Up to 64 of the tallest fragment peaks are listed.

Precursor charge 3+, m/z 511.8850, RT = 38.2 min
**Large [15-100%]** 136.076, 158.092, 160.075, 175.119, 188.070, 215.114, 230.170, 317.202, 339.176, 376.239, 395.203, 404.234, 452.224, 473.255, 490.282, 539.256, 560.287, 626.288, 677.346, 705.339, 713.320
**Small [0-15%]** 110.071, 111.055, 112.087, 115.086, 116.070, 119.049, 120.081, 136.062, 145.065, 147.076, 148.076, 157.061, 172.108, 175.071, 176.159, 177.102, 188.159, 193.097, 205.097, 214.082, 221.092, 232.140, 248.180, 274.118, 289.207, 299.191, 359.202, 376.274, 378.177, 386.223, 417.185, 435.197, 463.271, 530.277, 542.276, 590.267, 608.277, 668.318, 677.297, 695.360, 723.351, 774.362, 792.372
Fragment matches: 175.12 is y1, 232.14 is y2, 395.20 is y3, 452.22 is y4, 539.26 is y5, 626.29 is y6, 713.32 is y7, 317.20 is b1, 404.23 is b2, 158.09 is y1-NH3, 215.11 is y2-NH3, 378.18 is y3-NH3, 435.20 is y4-NH3, 608.28 is y6-H2O, 386.22 is b2-H2O, 473.26 is b3-H3PO4, 560.29 is b4-H3PO4, 723.35 is b5-H3PO4, 289.21 is a1, 376.24 is a2, 147.08 is internal-SS-CO, 157.06 is internal-SS-H2O, 175.07 is internal-SS, 193.10 is internal-GY-CO, 221.09 is internal-GY, 112.09 is imm(R-NH3), 136.08 is imm(Y), 230.17 is intact tag
Call: (tmt)-SSS(ph)SYSSSGYGR [0.55]; or (tmt)-SSSS(ph)YSSSGYGR [0.35]

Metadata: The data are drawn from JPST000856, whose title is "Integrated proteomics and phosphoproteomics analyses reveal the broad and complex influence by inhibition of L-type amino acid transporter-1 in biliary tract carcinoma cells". Sampled organism(s): Homo sapiens. Sample details: strain: KKU-213; material: biliary tract cancer cells; extract: IMAC phosphopeptide enrichment. Digestion enzyme: trypsin. The measurements were made on Q Exactive.